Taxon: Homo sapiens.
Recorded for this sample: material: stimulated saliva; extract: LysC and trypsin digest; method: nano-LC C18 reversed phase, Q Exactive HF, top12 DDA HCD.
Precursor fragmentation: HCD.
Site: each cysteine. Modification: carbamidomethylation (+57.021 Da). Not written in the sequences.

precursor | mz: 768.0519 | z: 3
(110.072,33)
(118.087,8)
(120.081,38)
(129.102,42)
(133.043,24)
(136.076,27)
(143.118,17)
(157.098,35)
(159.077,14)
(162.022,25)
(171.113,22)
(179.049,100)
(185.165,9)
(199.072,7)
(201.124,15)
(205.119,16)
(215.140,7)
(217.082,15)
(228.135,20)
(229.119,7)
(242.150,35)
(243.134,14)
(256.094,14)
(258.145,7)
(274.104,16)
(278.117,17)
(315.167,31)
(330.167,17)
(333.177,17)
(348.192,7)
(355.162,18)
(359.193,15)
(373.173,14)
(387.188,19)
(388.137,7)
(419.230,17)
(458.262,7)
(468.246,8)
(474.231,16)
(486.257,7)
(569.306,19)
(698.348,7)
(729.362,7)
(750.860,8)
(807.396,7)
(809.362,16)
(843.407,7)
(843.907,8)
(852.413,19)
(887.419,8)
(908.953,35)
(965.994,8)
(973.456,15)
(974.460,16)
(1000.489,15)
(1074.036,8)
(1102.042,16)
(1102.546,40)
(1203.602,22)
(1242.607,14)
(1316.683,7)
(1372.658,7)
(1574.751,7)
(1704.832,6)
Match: VGTDLLEEEITKFEEHVQSV [high]
PTMs: none
Precursor error: -1.6 ppm
Matched intensity: 59%
Protein: Elongation factor 1-delta (EEF1D, P29692)
Organism: Homo sapiens
Measured neutral mass: 2301.134 Da
Residues the ladder does not order: F13-E14, H16-V17
Fragment matches:
(110.072,33) H immonium
(118.087,8) y1
(120.081,38) F immonium
(129.102,42) a2
(133.043,24) n/a
(136.076,27) n/a
(143.118,17) n/a
(157.098,35) b2
(159.077,14) GT internal
(162.022,25) n/a
(171.113,22) n/a
(179.049,100) n/a
(185.165,9) n/a
(199.072,7) TD-H2O internal
(201.124,15) DL-CO internal
(205.119,16) y2
(215.140,7) IT internal
(217.082,15) TD internal
(228.135,20) VQ internal
(229.119,7) DL internal
(242.150,35) n/a
(243.134,14) LE internal
(256.094,14) GTD-H2O internal
(258.145,7) b3
(274.104,16) GTD internal
(278.117,17) n/a
(315.167,31) y3-H2O
(330.167,17) TDL internal
(333.177,17) y3
(348.192,7) n/a
(355.162,18) b4-H2O
(359.193,15) n/a
(373.173,14) b4
(387.188,19) GTDL internal
(388.137,7) EEE internal
(419.230,17) n/a
(458.262,7) a5
(468.246,8) b5-H2O
(474.231,16) n/a
(486.257,7) b5
(569.306,19) y5
(698.348,7) y6
(729.362,7) n/a
(750.860,8) n/a
(807.396,7) n/a
(809.362,16) n/a
(843.407,7) y14-H2O^2
(843.907,8) y14-H2O^2 13C
(852.413,19) y14^2
(887.419,8) n/a
(908.953,35) y15^2
(965.994,8) n/a
(973.456,15) n/a
(974.460,16) y8
(1000.489,15) n/a
(1074.036,8) n/a
(1102.042,16) y19^2
(1102.546,40) y9
(1203.602,22) y10
(1242.607,14) n/a
(1316.683,7) y11
(1372.658,7) n/a
(1574.751,7) n/a
(1704.832,6) n/a